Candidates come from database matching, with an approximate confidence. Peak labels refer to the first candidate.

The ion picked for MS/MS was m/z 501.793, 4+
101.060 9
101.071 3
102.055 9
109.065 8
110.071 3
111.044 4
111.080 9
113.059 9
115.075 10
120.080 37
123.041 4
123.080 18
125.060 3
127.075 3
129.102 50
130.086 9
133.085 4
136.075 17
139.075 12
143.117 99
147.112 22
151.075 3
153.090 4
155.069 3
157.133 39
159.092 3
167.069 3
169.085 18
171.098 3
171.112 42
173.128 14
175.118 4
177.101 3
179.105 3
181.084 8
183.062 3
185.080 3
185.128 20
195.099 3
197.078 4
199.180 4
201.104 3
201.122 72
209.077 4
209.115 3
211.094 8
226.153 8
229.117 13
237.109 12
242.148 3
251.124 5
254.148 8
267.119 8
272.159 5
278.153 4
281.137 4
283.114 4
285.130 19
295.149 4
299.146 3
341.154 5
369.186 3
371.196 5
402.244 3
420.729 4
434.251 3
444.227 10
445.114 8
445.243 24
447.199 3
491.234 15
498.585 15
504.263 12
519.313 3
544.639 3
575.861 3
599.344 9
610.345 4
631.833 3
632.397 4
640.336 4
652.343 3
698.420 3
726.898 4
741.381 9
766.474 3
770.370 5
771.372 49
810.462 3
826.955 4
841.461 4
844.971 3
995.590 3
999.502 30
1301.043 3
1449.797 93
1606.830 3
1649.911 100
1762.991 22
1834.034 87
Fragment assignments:
101.071  imm(Q)
102.055  imm(E)
110.071  imm(H)
129.102  y1-H2O
130.086  y1-NH3
143.117  a2
147.112  y1
171.112  b2
242.148  b3
254.148  AIS-H2O internal
272.159  AIS internal
371.196  y6^2
420.729  y7^2
640.336  y5
741.381  y6
1449.797  y13
1649.911  y15
1762.991  y16
1834.034  y17
Peptide: AVAISLPKGVVEVTHDLQK (0.90)
PTMs: none; Monoisotopic mass: 2003.1415 Da; Matched intensity: 45%; Bond coverage: 8 of 18; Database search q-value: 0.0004; Neutral mass: 2003.143 Da

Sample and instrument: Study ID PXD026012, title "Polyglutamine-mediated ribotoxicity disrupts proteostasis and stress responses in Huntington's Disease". The study's record names Homo sapiens and Mus musculus. The study asks how polyglutamine-expanded huntingtin disrupts translation, leading to ribosome pausing, collisions and eIF5A depletion in Huntington's disease models. Proteomics was done on isolated polysomes, including RNase-digested polysomes, and on detergent-resistant aggregate fractions from HD mouse brain and cultured cells. Experimental condition: method: HCD, Orbitrap MS/MS peak list (MaxQuant). Cleavage enzyme: trypsin. Fragment m/z values are singly charged equivalents where a charge could be assigned, and as recorded otherwise.